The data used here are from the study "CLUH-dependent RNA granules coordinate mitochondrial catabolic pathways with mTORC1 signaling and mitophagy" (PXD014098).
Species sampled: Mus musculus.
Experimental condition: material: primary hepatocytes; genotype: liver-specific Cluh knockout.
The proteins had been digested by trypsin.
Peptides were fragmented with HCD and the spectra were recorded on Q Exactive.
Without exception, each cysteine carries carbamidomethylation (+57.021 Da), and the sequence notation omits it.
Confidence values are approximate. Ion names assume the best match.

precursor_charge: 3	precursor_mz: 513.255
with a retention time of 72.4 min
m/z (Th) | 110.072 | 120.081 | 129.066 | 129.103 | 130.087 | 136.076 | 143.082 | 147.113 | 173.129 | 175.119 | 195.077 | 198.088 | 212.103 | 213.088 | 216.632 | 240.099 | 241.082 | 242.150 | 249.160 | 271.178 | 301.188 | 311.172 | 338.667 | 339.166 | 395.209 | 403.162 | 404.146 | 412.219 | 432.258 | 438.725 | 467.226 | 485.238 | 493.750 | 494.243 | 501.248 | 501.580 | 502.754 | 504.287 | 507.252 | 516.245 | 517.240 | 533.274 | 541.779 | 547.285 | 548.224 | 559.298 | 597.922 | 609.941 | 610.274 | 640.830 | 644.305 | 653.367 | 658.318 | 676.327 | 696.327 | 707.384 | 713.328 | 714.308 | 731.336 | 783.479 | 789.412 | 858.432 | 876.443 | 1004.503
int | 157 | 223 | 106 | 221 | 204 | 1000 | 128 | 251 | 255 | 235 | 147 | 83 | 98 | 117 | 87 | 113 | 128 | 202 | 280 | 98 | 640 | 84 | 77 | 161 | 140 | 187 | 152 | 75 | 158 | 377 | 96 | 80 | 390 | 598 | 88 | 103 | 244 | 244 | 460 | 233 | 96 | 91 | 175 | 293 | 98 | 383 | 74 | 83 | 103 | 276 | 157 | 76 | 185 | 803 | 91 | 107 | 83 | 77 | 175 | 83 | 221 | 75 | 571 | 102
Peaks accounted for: 129.10: y1-H2O, 130.09: y1-NH3, 136.08: immonium Y, 147.11: y1, 216.63: y3(2+), 240.10: b2-H2O, 241.08: b2-NH3, 242.15: LQ internal, 338.67: y5(2+), 395.21: y6(2+), 403.16: b3-H2O, 404.15: b3-NH3, 432.26: y3, 438.73: y7(2+), 493.75: y8-H2O(2+), 494.24: y8-NH3(2+), 502.75: y8(2+), 507.25: prec-H2O(3+), 516.25: b4-H2O, 547.29: y4, 559.30: y9(2+), 640.83: y10(2+), 644.31: b5-H2O, 658.32: y5-H2O, 676.33: y5, 696.33: b11(2+), 731.34: b6-H2O, 789.41: y6, 858.43: y7-H2O, 876.44: y7, 1004.50: y8
Match: QQ[Deamidated]YLQSIEDREK - strong / Q[Deamidated]QYLQSIEDREK - very weak
Calculated monoisotopic mass: 1536.7420 Da | Explained intensity: 65% | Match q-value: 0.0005 | Protein: Succinate dehydrogenase [ubiquinone] iron-sulfur subunit, mitochondrial (Sdhb, Q9CQA3) | Position in protein: 170-181 | Taxon: Mus musculus | Order taken from the database: Q1-Q2, R10-E11